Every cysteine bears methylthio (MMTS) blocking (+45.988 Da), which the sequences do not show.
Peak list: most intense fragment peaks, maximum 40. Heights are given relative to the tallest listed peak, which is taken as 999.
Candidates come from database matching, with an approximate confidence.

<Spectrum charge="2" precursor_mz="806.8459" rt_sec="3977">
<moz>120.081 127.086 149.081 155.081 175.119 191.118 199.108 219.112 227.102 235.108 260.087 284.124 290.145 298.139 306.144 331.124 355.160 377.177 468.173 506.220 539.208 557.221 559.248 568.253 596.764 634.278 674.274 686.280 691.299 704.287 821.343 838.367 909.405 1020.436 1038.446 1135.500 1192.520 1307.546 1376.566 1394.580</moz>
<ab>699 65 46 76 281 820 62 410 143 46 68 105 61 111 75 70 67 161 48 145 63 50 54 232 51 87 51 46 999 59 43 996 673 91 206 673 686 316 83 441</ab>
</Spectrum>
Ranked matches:
  AFSDGPEAFGQESDR 99%
PTMs: none; Theoretical neutral mass: 1611.6801 Da; Precursor error: -1.8 ppm; Matched intensity: 97%; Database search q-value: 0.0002; Protein's organism: Marchantia polymorpha; Residues the ladder does not order: A1-F2
Peaks accounted for: y1 = 175.119, y2 = 290.145, y3 = 377.177, y4 = 506.220, y5 = 634.278, y6 = 691.299, y7 = 838.367, y8 = 909.405, y9 = 1038.446, y10 = 1135.500, y10(2+) = 568.253, y11 = 1192.520, y11(2+) = 596.764, y12 = 1307.546, y13 = 1394.580, b2 = 219.112, b3 = 306.144, b7 = 704.287, y6-NH3 = 674.274, y7-NH3 = 821.343, y9-H2O = 1020.436, y10-H2O(2+) = 559.248, y13-H2O = 1376.566, b7-H2O = 686.280, a2 = 191.118, int GP-CO = 127.086, int GP = 155.081, int PE-CO = 199.108, int PE = 227.102, int FS = 235.108, int SDG = 260.087, int GPE = 284.124, int PEA = 298.139, int GPEA = 355.160, immonium F = 120.081

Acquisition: This one is from Marchantia polymorpha. Cleavage enzyme: trypsin. Mass spectrometer Orbitrap Exploris 480, fragmentation HCD.